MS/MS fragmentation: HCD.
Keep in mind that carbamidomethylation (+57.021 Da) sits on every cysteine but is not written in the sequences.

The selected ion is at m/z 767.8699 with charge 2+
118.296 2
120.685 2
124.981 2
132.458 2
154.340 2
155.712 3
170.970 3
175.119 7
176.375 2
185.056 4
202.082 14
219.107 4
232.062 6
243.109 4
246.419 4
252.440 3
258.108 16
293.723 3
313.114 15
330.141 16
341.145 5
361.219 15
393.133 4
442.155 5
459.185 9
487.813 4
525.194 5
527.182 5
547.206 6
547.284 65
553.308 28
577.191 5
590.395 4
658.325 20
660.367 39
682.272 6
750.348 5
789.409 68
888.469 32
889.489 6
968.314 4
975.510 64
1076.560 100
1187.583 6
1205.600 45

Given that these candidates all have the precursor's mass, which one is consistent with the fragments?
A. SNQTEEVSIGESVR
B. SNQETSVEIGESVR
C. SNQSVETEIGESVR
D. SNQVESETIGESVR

Pick B, SNQETSVEIGESVR.

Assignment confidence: 0.99
Identified fragments: 175.119: y1 | 361.219: y3 | 547.284: y5 | 660.367: y6 | 789.409: y7 | 888.469: y8 | 975.510: y9 | 1076.560: y10 | 1205.600: y11 | 202.082: b2 | 330.141: b3 | 459.185: b4 | 1187.583: y11-H2O | 658.325: y12-H2O^2 | 185.056: b2-NH3 | 313.114: b3-NH3 | 442.155: b4-NH3 | 243.109: int(NQ) | 258.108: int(QE)